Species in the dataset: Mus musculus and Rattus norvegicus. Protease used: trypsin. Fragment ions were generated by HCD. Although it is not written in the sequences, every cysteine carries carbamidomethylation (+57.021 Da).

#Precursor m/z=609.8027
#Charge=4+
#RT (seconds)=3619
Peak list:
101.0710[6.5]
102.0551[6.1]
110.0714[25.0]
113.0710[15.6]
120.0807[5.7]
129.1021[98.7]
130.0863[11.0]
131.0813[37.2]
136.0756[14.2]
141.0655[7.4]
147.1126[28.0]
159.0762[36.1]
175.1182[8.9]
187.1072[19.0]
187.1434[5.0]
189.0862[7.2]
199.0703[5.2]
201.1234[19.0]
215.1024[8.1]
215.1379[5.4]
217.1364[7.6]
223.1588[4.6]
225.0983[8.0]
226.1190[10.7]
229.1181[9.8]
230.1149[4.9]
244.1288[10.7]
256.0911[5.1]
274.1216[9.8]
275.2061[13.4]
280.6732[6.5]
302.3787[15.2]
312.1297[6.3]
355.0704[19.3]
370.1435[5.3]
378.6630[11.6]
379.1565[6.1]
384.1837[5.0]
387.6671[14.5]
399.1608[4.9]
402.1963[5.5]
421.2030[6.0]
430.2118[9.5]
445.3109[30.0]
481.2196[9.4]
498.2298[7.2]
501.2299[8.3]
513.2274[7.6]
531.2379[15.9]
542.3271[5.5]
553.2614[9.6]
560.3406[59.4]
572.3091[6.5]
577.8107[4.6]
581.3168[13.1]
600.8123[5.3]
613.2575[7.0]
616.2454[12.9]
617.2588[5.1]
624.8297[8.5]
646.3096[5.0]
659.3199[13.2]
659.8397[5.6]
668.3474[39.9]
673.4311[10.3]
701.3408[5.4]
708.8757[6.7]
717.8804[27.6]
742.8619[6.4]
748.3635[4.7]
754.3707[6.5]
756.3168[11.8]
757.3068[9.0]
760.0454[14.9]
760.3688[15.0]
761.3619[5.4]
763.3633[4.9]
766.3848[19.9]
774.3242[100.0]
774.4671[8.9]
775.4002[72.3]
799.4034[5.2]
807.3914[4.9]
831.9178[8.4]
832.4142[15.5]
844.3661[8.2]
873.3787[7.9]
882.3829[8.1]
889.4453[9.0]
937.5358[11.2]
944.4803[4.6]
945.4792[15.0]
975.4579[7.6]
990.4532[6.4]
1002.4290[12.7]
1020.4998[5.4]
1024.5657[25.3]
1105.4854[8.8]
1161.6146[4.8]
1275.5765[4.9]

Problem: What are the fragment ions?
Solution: 101.0710 is immonium Q; 102.0551 is immonium E; 110.0714 is immonium H; 129.1021 is y1-H2O; 130.0863 is y1-NH3; 131.0813 is a2; 136.0756 is immonium Y; 141.0655 is b2-H2O; 147.1126 is y1; 159.0762 is b2; 187.1072 is int. VS; 187.1434 is int. TI-CO; 201.1234 is int. DI-CO; 215.1024 is int. DV; 215.1379 is int. TI; 223.1588 is y4(2+); 225.0983 is int. SH; 229.1181 is int. DI; 244.1288 is int. DK; 256.0911 is b3-H2O; 275.2061 is y2; 280.6732 is y5(2+); 312.1297 is int. SSH; 378.6630 is b7-H2O(2+); 379.1565 is b7-NH3(2+); 384.1837 is b4-H2O; 387.6671 is b7(2+); 399.1608 is int. SSHS; 402.1963 is b4; 445.3109 is y4; 501.2299 is int. DKEQ; 513.2274 is b5-H2O; 531.2379 is b5; 560.3406 is y5; 572.3091 is y10-H2O(2+); 581.3168 is y10(2+); 624.8297 is y11(2+); 659.8397 is y12-NH3(2+); 668.3474 is y12(2+); 673.4311 is y6; 708.8757 is y13-H2O(2+); 717.8804 is y13(2+); 756.3168 is b7-H2O; 757.3068 is b7-NH3; 760.0454 is y20(3+); 760.3688 is y20(3+) M+1; 766.3848 is y14-H2O(2+); 774.3242 is b7; 774.4671 is y7; 775.4002 is y14(2+); 873.3787 is b16-H2O(2+); 882.3829 is b16(2+); 889.4453 is y16(2+); 937.5358 is y8; 944.4803 is y17-H2O(2+); 1002.4290 is b9; 1024.5657 is y9; 1161.6146 is y10; 1275.5765 is b12

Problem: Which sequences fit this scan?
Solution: {"GTDKEQDIDVSSHSYTIN[Deamidated]GLKK": "99%"}